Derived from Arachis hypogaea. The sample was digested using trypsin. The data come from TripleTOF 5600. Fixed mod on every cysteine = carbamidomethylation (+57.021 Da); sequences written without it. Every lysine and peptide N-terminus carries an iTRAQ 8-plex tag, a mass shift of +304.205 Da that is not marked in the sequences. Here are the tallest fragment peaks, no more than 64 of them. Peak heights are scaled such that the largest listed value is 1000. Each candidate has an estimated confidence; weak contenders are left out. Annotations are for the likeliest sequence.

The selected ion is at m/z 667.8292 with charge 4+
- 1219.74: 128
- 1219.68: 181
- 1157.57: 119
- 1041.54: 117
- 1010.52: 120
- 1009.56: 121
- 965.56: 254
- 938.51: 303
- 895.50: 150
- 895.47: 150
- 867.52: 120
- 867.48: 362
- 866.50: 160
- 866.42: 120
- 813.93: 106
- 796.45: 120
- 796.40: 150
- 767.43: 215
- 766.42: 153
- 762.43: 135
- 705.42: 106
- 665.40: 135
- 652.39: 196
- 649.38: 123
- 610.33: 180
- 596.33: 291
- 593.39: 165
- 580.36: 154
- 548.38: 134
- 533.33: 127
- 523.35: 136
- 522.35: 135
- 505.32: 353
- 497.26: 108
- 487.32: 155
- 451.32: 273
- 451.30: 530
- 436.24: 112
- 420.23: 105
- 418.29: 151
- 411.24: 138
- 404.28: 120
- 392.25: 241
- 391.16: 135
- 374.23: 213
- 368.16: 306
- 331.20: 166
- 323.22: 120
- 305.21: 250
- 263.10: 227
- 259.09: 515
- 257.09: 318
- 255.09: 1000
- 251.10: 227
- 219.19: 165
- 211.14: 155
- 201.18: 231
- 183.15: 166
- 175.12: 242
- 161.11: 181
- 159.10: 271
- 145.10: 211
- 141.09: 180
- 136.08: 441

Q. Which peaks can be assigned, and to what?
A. {"y1 +R": 175.12, "y3 +VH": 411.24, "y5 +GQ": 596.33, "y7 +SL": 796.45, "y8 +A": 867.48, "y9 +A": 938.51, "y10 +A": 1009.56, "y12 +PI": 1219.68, "y12(2+)": 610.33, "y15(2+) +DYE": 813.93, "b1 +S": 392.25, "b2 +I": 505.32, "b3 +F": 652.39, "b4 +D": 767.43, "b5 +Q": 895.50, "b7 +FD": 1157.57, "b2-H2O": 487.32, "internal FDQ": 391.16, "immonium Y": 136.08, "cleaved tag": 305.21}

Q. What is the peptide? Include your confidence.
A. SIFDQFDYEPIAAASLGQVHR [0.99]

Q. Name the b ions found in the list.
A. b1, b2, b3, b4, b5 and b7.

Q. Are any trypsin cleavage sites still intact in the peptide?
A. There are none.

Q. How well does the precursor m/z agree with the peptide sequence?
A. Calculation gives m/z 667.8473, hence an error of -27.1 ppm.